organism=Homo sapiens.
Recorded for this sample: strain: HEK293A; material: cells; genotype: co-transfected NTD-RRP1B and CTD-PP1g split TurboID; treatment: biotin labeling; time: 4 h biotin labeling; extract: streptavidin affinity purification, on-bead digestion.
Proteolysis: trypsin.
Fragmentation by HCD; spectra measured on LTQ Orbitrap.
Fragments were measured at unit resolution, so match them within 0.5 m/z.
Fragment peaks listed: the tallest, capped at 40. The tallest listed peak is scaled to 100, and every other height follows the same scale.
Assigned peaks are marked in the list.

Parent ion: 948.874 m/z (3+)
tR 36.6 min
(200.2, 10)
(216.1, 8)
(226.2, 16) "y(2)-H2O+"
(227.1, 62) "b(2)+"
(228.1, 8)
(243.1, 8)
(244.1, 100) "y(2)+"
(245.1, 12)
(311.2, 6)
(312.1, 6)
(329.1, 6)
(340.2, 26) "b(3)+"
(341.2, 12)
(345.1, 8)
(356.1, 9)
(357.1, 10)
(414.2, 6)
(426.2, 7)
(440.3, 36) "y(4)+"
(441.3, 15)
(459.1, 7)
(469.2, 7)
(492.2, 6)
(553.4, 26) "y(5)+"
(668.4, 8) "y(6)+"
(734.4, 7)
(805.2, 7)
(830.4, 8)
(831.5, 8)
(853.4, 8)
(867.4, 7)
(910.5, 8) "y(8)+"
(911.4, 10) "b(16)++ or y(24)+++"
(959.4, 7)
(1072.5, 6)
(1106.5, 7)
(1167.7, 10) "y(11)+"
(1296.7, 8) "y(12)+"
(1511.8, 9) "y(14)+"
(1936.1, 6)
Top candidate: LIILENTIYLFSKEGSIEIDIPVPK (secure, 99%)
Calculated monoisotopic mass: 2843.5936 Da; Explained intensity: 59%; Backbone bonds with an ion: 10 of 24; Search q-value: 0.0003; Protein's organism: Homo sapiens; Precursor neutral mass: 2843.600 Da